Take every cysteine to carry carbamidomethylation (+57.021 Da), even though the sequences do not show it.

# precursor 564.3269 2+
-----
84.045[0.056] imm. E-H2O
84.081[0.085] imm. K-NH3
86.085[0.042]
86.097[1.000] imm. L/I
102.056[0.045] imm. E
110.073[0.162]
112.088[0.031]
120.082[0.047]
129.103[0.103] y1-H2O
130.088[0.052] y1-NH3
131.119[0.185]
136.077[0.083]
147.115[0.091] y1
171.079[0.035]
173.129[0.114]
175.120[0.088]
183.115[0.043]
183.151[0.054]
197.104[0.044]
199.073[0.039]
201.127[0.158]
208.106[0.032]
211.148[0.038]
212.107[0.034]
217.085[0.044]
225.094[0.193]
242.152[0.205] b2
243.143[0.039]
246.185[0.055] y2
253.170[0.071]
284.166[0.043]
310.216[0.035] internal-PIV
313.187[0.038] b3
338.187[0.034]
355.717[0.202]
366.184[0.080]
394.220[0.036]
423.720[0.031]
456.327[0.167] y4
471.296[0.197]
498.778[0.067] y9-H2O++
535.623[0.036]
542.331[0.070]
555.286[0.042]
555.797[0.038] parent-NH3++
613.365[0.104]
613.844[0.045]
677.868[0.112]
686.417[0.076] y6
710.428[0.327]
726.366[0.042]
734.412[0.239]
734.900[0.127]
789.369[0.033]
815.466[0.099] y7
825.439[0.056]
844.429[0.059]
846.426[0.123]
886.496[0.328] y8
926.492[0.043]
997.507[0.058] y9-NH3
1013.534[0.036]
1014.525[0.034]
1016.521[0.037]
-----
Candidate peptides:
1) LQAETEPIVK (prob. 0.99)
Modifications: none
Calculated mass: 1126.6234 Da
Precursor mass error: +14.1 ppm
Intensity explained: 41%
Bonds covered: 6 of 9
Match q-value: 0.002
From protein: Eukaryotic translation initiation factor 3 subunit E (EIF3E, P60228)
Protein's organism: Homo sapiens

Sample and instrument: The specimen is from Homo sapiens. Sample details: strain: HK-2; material: cells. Proteolytic enzyme: trypsin. Recorded with HCD fragmentation (instrument: Q Exactive).